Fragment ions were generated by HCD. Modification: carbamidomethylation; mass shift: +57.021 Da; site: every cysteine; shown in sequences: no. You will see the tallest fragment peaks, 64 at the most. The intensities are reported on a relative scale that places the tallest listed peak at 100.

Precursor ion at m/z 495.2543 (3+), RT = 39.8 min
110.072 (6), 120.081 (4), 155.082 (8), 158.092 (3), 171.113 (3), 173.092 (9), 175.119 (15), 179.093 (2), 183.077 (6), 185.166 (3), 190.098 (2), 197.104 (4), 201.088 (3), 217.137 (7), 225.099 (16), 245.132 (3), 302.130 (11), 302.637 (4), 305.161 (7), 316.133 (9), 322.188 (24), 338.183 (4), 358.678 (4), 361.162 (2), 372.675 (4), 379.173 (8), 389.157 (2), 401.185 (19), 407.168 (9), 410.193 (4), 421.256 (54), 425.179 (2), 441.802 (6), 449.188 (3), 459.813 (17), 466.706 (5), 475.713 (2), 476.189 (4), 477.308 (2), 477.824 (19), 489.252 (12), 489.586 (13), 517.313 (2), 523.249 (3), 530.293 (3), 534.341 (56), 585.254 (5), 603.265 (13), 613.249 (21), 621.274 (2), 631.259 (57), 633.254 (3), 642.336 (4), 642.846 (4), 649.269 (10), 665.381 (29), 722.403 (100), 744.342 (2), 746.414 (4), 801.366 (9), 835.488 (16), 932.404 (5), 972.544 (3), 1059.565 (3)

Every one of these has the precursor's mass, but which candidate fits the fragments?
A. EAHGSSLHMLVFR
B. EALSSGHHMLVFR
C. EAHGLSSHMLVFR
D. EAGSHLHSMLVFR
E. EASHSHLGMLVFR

The answer is E.

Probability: 0.99
Assigned peaks:
110.072,H immonium
120.081,F immonium
158.092,y_1-NH3
171.113,internal LG
173.092,a_2
175.119,y_1
183.077,b_2-H2O
197.104,internal SH-CO
201.088,b_2
217.137,internal ML-CO
225.099,internal SH
245.132,internal ML
305.161,y_2-NH3
316.133,b_6-H2O^2
322.188,y_2
338.183,internal SHL
372.675,b_7-H2O^2
401.185,b_8-H2O^2
407.168,b_4-H2O
410.193,b_8^2
421.256,y_3
425.179,b_4
449.188,internal SHSH
466.706,b_9-H2O^2
475.713,b_9^2
489.252,parent-H2O^3
489.586,parent-H2O^3+i
517.313,y_4-NH3
523.249,b_10-H2O^2
530.293,y_9^2
534.341,y_4
621.274,a_6
631.259,b_6-H2O
642.336,y_11^2
649.269,b_6
665.381,y_5
722.403,y_6
744.342,b_7-H2O
801.366,b_8-H2O
835.488,y_7
932.404,b_9-H2O
972.544,y_8